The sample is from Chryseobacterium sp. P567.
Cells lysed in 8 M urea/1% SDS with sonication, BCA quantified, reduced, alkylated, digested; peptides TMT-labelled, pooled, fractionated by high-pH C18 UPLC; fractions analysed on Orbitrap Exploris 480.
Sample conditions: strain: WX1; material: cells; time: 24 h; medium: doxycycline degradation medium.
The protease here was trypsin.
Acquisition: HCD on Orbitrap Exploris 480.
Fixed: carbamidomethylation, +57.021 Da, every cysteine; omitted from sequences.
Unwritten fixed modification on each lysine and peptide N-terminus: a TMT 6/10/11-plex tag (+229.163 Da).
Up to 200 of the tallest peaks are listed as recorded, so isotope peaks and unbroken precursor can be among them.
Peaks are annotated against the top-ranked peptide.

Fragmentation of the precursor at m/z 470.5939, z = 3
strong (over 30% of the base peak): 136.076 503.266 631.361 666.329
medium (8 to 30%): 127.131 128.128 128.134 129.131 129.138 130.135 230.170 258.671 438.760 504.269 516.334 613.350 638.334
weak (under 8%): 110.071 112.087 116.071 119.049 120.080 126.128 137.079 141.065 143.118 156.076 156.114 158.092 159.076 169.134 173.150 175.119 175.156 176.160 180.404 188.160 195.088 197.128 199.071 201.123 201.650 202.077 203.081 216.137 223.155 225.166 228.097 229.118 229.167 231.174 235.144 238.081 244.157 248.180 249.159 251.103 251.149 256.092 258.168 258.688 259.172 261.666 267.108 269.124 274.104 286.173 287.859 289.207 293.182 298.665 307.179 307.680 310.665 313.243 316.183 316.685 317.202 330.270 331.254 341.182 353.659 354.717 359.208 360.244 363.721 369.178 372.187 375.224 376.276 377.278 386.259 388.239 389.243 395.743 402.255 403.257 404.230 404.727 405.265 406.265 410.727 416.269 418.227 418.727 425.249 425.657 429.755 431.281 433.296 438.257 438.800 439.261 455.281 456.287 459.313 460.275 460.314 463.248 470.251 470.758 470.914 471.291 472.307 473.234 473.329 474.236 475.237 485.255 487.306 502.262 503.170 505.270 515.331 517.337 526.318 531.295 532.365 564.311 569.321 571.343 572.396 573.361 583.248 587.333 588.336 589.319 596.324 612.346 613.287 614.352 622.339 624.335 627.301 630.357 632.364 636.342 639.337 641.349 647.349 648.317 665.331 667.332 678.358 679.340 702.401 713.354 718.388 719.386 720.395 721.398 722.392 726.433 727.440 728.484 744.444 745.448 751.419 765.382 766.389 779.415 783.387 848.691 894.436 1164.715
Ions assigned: 376.276: y1 +K, 459.313: y2 +T[Dehydrated], 516.334: y3 +G, 258.671: y3 2+, 631.361: y4 +D, 316.183: y4 2+, 744.444: y5 +I, 317.202: b1 +S, 388.239: b2 +A, 503.266: b3 +D, 666.329: b4 +Y, 779.415: b5 +I, 894.436: b6 +D, 613.350: y4-H2O, 307.179: y4-H2O 2+, 726.433: y5-H2O, 363.721: y5-H2O 2+, 485.255: b3-H2O, 648.317: b4-H2O, 289.207: a1, 360.244: a2, 638.334: a4, 751.419: a5, 141.065: internal GT[Dehydrated], 201.123: internal ID-CO, 229.118: internal ID, 238.081: internal DGT[Dehydrated]-H2O, 256.092: internal DGT[Dehydrated], 369.178: internal IDGT[Dehydrated], 136.076: imm(Y), 230.170: tag ion, 126.128: reporter ion, 127.131: reporter ion, 128.128: reporter ion, 128.134: reporter ion, 129.131: reporter ion, 129.138: reporter ion, 130.135: reporter ion, 137.079: imm(Y) M+1, 231.174: tag ion M+1, 259.172: y3 2+ M+1, 307.680: y4-H2O 2+ M+1, 316.685: y4 2+ M+1, 377.278: y1 M+1, 389.243: b2 M+1, 460.314: y2 M+1, 504.269: b3 M+1, 505.270: b3 M+2, 517.337: y3 M+1, 614.352: y4-H2O M+1, 632.364: y4 M+1, 639.337: a4 M+1, 667.332: b4 M+1, 727.440: y5-H2O M+1, 745.448: y5 M+1
Suggested sequence: SADYIDGT[Dehydrated]K, fairly confident
Molecular formula: C57[13C]8H102N12[15N]2O20
Monoisotopic mass: 1408.7604 Da
Precursor mass error: -0.4 ppm
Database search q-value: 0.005
Order not fixed by the main ion series: none